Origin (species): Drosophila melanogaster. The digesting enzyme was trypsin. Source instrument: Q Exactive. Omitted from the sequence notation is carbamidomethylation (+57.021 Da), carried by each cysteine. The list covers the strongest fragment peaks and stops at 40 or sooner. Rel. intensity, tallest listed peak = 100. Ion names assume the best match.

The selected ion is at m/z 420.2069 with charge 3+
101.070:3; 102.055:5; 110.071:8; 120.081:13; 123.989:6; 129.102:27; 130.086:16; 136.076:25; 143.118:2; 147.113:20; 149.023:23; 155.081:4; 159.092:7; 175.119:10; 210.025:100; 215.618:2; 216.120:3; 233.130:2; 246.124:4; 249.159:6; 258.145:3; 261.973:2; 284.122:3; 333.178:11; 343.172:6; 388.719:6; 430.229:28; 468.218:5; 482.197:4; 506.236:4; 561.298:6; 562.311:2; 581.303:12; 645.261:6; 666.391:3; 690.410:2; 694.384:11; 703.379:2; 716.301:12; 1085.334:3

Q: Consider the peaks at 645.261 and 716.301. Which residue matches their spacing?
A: The difference is 71.040, which corresponds to alanine (A), residue mass 71.037.

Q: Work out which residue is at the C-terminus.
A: K (lysine).

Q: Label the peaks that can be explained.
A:
Imm-Q: 101.070
Imm-E: 102.055
Imm-H: 110.071
y1-H2O: 129.102
y1-NH3: 130.086
Imm-Y: 136.076
y1: 147.113
y4²⁺: 215.618
y2-H2O: 258.145
internal PGE: 284.122
y3: 333.178
y4: 430.229
b4: 482.197
b5: 645.261
b6: 716.301

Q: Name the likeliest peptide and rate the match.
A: DTHQYAIPGEK
Posterior probability: 0.99
Next best: none